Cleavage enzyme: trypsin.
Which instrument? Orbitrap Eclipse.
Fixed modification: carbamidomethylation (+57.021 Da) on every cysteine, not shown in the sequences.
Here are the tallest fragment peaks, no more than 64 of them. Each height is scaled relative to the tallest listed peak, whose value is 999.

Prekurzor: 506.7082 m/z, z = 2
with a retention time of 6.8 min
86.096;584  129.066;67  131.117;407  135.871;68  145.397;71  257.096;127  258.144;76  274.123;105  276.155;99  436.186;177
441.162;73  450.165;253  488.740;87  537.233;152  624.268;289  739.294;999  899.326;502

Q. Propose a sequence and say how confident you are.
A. LCDSTCEK
Reliability: very strong, 99%

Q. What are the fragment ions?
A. {"739.294": "y6", "86.096": "imm(L/I)", "899.326": "y7", "624.268": "y5", "450.165": "y7(2+)", "436.186": "y3", "537.233": "y4", "274.123": "b2", "276.155": "y2", "258.144": "y2-H2O", "441.162": "y7-H2O(2+)"}